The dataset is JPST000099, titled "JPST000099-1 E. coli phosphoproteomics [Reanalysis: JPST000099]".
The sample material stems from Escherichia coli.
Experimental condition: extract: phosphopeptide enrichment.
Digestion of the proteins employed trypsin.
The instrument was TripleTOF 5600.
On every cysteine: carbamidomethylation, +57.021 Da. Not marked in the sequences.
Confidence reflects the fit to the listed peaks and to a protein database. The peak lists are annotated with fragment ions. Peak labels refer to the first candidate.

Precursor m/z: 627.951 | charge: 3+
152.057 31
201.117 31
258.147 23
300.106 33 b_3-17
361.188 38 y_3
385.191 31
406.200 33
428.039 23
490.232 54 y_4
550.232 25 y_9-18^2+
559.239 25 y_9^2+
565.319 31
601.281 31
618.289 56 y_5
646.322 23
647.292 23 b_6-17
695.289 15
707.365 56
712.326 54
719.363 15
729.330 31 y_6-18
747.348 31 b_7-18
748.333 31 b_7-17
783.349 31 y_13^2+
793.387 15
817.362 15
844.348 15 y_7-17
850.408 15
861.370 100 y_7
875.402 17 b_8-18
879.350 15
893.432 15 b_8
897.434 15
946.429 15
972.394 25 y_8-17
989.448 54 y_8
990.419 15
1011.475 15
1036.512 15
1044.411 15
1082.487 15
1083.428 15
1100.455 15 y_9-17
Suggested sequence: QGMISFTQQNEQEADR
Confidence: 90%
Lower-ranked matches: nothing close
Molecular formula: C76H120N24O30S
Share of listed intensity explained: 52%
Protein match: Beta-barrel assembly-enhancing protease (bepA, Q8XAD2)
Neutral mass: 1880.831 Da
Stretches of unproven order: Q1-M3, I4-T7, N10-E11, A14-R16